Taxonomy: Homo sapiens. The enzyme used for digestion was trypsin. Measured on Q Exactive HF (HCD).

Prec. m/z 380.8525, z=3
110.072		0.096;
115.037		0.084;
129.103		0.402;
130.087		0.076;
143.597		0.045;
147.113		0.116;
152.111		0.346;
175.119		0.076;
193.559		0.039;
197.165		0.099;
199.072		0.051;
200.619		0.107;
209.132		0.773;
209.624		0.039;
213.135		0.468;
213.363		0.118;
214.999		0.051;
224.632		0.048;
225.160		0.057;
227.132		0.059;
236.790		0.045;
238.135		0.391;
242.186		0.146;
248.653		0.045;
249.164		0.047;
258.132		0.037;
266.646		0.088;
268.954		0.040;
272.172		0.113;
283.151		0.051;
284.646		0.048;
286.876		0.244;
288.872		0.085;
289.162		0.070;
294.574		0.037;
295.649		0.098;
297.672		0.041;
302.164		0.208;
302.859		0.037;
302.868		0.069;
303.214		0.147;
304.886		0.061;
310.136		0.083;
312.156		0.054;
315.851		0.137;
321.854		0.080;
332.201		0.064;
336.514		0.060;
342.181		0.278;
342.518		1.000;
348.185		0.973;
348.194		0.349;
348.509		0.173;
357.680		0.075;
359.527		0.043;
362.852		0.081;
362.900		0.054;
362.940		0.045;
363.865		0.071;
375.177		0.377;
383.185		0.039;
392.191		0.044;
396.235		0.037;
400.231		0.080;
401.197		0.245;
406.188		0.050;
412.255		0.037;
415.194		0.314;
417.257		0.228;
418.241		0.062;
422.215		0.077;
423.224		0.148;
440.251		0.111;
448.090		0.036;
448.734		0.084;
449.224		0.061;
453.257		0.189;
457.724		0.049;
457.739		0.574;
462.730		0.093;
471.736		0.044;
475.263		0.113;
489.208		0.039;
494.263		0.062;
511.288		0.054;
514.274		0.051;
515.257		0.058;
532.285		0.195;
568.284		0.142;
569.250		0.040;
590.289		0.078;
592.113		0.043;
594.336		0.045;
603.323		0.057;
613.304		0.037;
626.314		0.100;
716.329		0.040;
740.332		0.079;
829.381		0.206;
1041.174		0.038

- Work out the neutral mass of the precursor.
  1139.536 Da. Working: subtract the proton mass 1.00728 from the m/z, then multiply by 3.

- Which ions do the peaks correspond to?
  147.11 → y1 +K
303.21 → y2 +R
152.11 → y2^2
417.26 → y3 +N
209.13 → y3^2
532.29 → y4 +D
266.65 → y4^2
603.32 → y5 +A
302.16 → y5^2
242.19 → b2 +KL
129.10 → y1-18
130.09 → y1-17
143.60 → y2-17^2
400.23 → y3-17
200.62 → y3-17^2
514.27 → y4-18
515.26 → y4-17
258.13 → y4-17^2
357.68 → y6-18^2
401.20 → y7-98^2
457.74 → y8-98^2
225.16 → b2-17
440.25 → b4-98
511.29 → b5-98
626.31 → b6-98
448.73 → b8-98^2
489.21 → b8-17^2
348.19 → precursor-98^3
375.18 → precursor-17^3

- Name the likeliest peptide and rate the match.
  KLS[Phospho]EADNRK
Estimated confidence: 99%
Could also be: none

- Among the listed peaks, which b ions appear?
  b2.

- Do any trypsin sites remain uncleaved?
  Missed cleavages: 2; C-terminal to K1 and R8.

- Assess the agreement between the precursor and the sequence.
  The deviation from the calculated m/z of 380.8518 is +1.8 ppm.

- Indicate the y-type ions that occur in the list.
  y1, y2, y3, y4 and y5.